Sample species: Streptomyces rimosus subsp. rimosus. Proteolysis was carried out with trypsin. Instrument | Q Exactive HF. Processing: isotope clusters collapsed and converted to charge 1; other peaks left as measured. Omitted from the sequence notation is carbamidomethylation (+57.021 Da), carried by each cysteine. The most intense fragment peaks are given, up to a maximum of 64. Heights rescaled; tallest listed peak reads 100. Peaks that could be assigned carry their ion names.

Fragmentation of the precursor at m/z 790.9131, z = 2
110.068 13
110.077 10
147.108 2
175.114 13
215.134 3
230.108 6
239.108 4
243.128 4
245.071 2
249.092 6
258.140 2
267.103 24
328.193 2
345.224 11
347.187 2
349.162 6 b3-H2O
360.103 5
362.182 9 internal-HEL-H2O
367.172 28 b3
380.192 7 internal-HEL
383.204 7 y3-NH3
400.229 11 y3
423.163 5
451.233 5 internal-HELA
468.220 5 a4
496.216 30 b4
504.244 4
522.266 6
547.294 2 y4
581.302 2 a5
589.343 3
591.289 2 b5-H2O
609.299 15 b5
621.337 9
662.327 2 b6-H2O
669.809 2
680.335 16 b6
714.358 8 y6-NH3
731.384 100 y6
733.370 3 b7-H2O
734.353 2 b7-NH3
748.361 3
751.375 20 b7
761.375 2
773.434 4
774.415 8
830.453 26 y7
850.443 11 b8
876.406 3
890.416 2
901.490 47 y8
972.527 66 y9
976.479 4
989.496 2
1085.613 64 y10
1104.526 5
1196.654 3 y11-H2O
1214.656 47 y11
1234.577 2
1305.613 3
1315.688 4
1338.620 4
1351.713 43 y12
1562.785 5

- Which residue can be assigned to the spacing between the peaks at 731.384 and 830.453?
  Gap: 99.069 | Match: valine (V) | Residue mass: 99.068

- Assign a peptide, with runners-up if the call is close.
  TQHELAAVPSFPQR (99%)

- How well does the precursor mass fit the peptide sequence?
  Calculated m/z: 790.9126; error: +0.6 ppm.

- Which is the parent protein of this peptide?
  Flavin-dependent thymidylate synthase (thyX, A0ABY3YYY9), residues 225 to 238.

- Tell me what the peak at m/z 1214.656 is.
  The peak at m/z 1214.656 is the ion y11, which here means the last 11 residues (ELAAVPSFPQR), charge 1+.